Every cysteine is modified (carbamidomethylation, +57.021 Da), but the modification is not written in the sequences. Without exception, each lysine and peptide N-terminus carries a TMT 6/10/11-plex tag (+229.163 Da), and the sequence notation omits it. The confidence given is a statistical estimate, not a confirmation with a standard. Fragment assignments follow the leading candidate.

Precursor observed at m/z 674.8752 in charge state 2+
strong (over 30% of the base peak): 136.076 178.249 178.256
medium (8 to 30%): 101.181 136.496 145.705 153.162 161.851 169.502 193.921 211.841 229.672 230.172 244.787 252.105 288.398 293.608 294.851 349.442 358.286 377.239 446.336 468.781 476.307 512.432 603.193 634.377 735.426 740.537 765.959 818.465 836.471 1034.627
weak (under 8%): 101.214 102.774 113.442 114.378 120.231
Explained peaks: b1 (377.239); b2 (476.307); b4 (634.377); b5 (735.426); b6 (836.471); b6-H2O (818.465); imm Y (136.076); tag ion (230.172)
Assignment: FVGTTTIYAF
Chance of being right: 99%
Theoretical neutral mass: 1347.7277 Da; Precursor mass error: +6.0 ppm; Share of listed intensity explained: 25%; Backbone bonds with an ion: 5 of 9; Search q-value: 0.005; Organism: Desulfitobacterium hafniense; Precursor neutral mass: 1347.736 Da

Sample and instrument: The sample under study is from Desulfitobacterium hafniense DCB-2. Cell pellets sonicated, SDS-solubilised, FASP digestion with Lys-C/trypsin, TMT10plex labelling, pooled, OFF-Gel fractionation into 12 fractions; nano RP C18 LC on Orbitrap Fusion Lumos, top-speed DDA with HCD. Peptides were generated by digestion with trypsin. Run on Orbitrap Fusion Lumos, fragmented with HCD.